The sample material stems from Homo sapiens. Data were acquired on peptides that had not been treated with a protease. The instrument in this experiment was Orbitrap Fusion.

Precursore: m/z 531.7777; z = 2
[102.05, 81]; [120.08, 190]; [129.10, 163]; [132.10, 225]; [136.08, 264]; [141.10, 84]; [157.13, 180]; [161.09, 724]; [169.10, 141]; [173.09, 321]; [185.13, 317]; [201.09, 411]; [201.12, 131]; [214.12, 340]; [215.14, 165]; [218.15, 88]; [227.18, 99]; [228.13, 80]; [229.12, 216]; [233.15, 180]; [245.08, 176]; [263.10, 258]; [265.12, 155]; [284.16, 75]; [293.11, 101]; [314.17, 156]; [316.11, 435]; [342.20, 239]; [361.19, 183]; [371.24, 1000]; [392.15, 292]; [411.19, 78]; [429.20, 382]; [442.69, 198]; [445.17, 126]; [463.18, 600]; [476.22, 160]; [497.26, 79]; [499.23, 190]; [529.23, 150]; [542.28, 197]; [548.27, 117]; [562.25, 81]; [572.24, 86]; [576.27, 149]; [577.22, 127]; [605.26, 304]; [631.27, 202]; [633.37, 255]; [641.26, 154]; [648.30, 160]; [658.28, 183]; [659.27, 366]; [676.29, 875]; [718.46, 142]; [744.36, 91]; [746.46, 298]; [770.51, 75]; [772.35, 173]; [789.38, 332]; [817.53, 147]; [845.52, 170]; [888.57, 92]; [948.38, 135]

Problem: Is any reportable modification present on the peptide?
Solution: Negative.

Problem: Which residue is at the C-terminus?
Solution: That is alanine (A).

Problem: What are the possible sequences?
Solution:
- NVFDEAILAA, 99%

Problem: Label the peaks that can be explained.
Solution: 102.05 [immonium E]; 120.08 [immonium F]; 161.09 [y2]; 214.12 [b2]; 314.17 [internal EAI]; 316.11 [internal DEA]; 361.19 [b3]; 392.15 [internal FDE]; 429.20 [internal DEAI]; 463.18 [internal FDEA]; 476.22 [b4]; 605.26 [b5]; 648.30 [a6]; 658.28 [b6-H2O]; 659.27 [b6-NH3]; 676.29 [b6]; 772.35 [b7-NH3]; 789.38 [b7]

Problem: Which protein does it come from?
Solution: Cell division control protein 42 homolog (CDC42, P60953), residues 167 to 176.

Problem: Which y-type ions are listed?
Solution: y2.

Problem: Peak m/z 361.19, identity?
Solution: m/z 361.19, ion b3, the first 3 residues (NVF), charge 1+.